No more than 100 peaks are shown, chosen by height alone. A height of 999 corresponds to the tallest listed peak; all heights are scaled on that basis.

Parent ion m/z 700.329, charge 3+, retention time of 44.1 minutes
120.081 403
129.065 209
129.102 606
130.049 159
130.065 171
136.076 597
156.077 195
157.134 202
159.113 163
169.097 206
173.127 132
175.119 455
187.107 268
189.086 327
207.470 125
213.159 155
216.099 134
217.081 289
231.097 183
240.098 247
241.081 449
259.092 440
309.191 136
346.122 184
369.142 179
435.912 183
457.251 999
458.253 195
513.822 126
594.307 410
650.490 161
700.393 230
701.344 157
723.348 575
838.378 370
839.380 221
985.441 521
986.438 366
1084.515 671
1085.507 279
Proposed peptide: VSEEEEQAIVFDEHPNAR
Posterior probability: 0.90
Not ruled out: none found
Mods: none | Elemental formula: C89H135N25O34 | Calculated mass: 2097.9603 Da | Bonds covered: 8 of 17 | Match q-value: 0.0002 | Precursor neutral mass: 2097.965 Da | Peptide ends: one end was not made by the enzyme | Residues the ladder does not order: V1-S2, E3-I9, P15-A17
Marked peaks: 120.081 = imm(F); 159.113 = a(2); 169.097 = b(2)-H2O; 175.119 = y(1); 187.107 = b(2); 189.086 = SE-CO internal; 213.159 = IV internal; 217.081 = SE internal; 231.097 = EE-CO internal; 241.081 = EE-H2O internal; 259.092 = EE internal; 346.122 = SEE internal; 457.251 = y(4); 458.253 = y(4) 13C; 594.307 = y(5); 723.348 = y(6); 838.378 = y(7); 839.380 = y(7) 13C; 985.441 = y(8); 986.438 = y(8) 13C; 1084.515 = y(9)

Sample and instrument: The sample: material: conidial surface peptides (trypsin shaving); medium: potato dextrose agar. Peptides were generated by digestion with trypsin. Run on Q Exactive HF.